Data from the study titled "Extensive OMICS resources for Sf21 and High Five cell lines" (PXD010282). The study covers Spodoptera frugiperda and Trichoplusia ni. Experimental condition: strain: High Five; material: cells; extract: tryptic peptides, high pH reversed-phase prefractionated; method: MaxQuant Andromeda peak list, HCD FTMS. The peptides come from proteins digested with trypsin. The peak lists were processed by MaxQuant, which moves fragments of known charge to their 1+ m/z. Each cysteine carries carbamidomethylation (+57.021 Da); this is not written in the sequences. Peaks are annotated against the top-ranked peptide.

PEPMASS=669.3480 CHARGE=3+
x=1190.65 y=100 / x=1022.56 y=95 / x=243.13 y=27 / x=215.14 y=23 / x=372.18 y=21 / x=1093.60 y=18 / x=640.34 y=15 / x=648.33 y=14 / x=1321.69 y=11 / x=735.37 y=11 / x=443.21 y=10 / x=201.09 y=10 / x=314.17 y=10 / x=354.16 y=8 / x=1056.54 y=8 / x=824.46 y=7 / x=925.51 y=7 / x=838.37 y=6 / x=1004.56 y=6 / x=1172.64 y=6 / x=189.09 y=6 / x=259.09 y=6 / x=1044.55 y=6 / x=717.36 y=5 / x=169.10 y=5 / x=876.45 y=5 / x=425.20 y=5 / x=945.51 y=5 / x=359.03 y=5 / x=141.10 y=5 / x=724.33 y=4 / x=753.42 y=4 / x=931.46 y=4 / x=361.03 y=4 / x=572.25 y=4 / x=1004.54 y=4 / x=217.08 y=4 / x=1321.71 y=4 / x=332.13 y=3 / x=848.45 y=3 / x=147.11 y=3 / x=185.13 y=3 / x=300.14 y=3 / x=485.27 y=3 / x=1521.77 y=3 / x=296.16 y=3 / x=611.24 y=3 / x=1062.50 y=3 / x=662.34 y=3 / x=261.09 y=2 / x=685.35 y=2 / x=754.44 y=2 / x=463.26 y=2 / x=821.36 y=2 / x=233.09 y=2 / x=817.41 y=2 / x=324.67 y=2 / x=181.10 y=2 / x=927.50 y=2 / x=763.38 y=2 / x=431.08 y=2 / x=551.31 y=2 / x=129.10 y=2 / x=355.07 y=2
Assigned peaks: 129.10 = y1-H2O, 141.10 = PA-CO internal, 147.11 = y1, 169.10 = PA internal, 185.13 = LA internal, 201.09 = AE internal, 215.14 = a2, 233.09 = EM-CO internal, 243.13 = b2, 259.09 = EE internal, 261.09 = EM internal, 296.16 = ELA-H2O internal, 300.14 = MPA internal, 314.17 = ELA internal, 332.13 = AEM internal, 354.16 = b3-H2O, 372.18 = b3, 443.21 = EELA internal, 463.26 = y8^2+, 485.27 = b4, 640.34 = y5, 717.36 = y13-NH3^2+, 753.42 = y6, 824.46 = y7, 925.51 = y8, 1004.56 = y9-H2O, 1022.56 = y9, 1093.60 = y10, 1172.64 = y11-H2O, 1190.65 = y11, 1321.69 = y12, 1521.77 = y14
Ranked matches:
#1 IEELAEMPAPTAIHENIK, probability 0.99
Explained intensity: 77%
Backbone bonds with an ion: 12 of 17
Source protein: 39S ribosomal protein L37, mitochondrial (LOC113504867, A0A7E5WS78)
Measured neutral mass: 2005.022 Da